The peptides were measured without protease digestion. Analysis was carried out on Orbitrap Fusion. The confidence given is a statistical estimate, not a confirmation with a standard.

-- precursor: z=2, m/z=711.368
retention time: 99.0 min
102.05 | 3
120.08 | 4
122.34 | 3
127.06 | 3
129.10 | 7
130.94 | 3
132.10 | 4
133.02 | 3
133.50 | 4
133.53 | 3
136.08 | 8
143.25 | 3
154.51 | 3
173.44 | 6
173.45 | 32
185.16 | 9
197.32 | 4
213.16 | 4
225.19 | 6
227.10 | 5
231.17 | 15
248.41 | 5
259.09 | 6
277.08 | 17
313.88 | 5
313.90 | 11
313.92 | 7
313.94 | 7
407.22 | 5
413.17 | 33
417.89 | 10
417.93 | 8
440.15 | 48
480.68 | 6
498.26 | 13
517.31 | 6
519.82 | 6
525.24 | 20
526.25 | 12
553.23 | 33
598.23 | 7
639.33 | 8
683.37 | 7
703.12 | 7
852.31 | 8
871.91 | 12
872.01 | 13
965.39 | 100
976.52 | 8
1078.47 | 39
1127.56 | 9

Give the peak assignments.
b8+ 965.39
b3+ 440.15
b9+ 1078.47
b4+ 553.23
PEGE internal 413.17
a4+ 525.24
b2+ 277.08
y2+ 231.17
PEGEI internal 526.25
b10-CH4SO+ 1127.56
imm. Y 136.08
PEGEIL internal 639.33
PE internal 227.10
y2-H2O+ 213.16
y1+ 132.10
imm. E 102.05

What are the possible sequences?
* M(+15.99)EYIPEGEILVI (confident, 99%)

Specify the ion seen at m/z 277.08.
It is b2+ at m/z 277.08: the first 2 residues (ME), charge 1+.

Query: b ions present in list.
b2, b3, b4, b8 and b9.

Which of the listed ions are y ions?
y1 and y2.